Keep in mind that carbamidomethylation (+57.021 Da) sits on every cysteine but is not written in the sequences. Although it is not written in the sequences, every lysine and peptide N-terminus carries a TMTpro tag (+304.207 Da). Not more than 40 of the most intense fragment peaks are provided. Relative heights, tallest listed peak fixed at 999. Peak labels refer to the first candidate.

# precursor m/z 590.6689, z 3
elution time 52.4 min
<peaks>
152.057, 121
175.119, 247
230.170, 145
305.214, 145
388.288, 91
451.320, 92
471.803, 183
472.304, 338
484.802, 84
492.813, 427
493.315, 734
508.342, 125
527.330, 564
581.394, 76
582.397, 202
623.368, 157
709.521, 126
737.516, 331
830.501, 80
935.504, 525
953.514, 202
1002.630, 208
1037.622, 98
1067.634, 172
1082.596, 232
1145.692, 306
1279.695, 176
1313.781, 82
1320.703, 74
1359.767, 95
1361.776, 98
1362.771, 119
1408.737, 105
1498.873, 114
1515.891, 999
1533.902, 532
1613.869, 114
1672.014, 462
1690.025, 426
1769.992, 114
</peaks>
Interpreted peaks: 175.12 -> y1 +R, 527.33 -> y5, 737.52 -> b1 +K, 935.50 -> y11-H3PO4, 1002.63 -> b5-NH3, 1145.69 -> b7-H3PO4, 1313.78 -> b9-H3PO4, 709.52 -> a1, 1769.99 -> parent, 305.21 -> tag ion
First choice: KPGAGGS(ph)PALAR
Estimated probability: 90%
Modified residues: phosphorylation on S7; Calculated mass: 1768.9846 Da; Error: +0.1 ppm; Share of listed intensity explained: 28%; Cleavages seen: 3 of 11; Protein's organism: Mus musculus

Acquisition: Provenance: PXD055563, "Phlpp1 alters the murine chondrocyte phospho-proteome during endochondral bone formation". The sample was prepared from Mus musculus. Experimental condition: material: chondrocytes; extract: phosphopeptide enriched (Fe-NTA); fraction: 07. For digestion, trypsin was used. Mass spectrometer used: Orbitrap Fusion Lumos.